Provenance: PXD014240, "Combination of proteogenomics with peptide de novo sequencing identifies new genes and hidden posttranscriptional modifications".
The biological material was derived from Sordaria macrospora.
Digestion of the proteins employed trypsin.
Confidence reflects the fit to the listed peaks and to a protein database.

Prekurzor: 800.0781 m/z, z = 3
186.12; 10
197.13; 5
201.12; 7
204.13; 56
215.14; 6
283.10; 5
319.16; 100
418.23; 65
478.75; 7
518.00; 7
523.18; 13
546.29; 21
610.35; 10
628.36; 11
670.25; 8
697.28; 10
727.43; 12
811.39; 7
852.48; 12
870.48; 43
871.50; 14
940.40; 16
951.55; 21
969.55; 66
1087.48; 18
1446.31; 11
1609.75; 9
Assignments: 204.13 y2 | 319.16 y3 | 418.23 y4 | 546.29 y5 | 697.28 y6 | 940.40 y9 | 1087.48 y10 | 186.12 b3++ | 628.36 b6 | 870.48 b8 | 969.55 b9 | 610.35 b6-H2O | 852.48 b8-H2O | 951.55 b9-H2O | 215.14 a2 | 201.12 int. TV
Possible identities:
1. ELKGTVLEVLGTAFSVGC[Trioxidation]QVDGK (prob. 0.90)
Modifications: trioxidation on C18; Monoisotopic mass: 2397.2097 Da; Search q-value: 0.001; Protein match: 60S ribosomal protein L12 (SMACR_04007, A0A8S8ZKE5); Residues: 124-146